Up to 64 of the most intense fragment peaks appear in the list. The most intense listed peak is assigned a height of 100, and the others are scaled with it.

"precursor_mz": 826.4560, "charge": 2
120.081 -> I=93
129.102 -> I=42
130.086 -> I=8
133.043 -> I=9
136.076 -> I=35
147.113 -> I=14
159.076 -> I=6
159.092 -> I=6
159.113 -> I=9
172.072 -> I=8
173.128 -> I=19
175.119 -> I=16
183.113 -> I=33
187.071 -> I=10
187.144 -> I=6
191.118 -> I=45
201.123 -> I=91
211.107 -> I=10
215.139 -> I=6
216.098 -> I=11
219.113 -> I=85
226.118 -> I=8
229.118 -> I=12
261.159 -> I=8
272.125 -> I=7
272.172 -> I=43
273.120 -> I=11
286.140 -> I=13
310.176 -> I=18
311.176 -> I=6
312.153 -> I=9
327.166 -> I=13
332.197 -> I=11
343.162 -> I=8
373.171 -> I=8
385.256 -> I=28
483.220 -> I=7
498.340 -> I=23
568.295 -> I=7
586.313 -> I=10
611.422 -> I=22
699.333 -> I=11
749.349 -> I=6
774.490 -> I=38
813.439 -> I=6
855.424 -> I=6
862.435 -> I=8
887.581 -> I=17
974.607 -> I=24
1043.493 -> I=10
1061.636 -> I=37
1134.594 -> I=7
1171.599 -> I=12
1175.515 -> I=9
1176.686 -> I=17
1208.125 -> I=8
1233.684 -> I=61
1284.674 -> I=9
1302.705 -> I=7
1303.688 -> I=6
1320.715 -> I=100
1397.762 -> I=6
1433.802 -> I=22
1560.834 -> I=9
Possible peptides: {"FALSGDSSLYILLPR": "99%"}
Monoisotopic mass: 1650.8981 Da
Bonds covered: 11 of 14
Organism: Dicentrarchus labrax
Neutral mass: 1650.897 Da
Stretches of unproven order: F1-A2, G5-D6, S8-L9
Fragment matches: 1320.715 [y12] | 120.081 [imm(F)] | 201.123 [internal LS] | 219.113 [b2] | 1233.684 [y11] | 191.118 [a2] | 272.172 [y2] | 774.490 [y6] | 1061.636 [y9] | 136.076 [imm(Y)] | 183.113 [internal LS-18] | 385.256 [y3] | 974.607 [y8] | 498.340 [y4] | 1433.802 [y13] | 611.422 [y5] | 173.128 [internal LS-28] | 175.119 [y1] | 332.197 [b3] | 373.171 [internal LSGD] | 1302.705 [y12-18] | 1303.688 [y12-17]

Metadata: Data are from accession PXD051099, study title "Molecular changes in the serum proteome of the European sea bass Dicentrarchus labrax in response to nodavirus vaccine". This sample is of Dicentrarchus labrax origin. The sample was digested using trypsin. For these measurements the instrument was Orbitrap Exploris 480.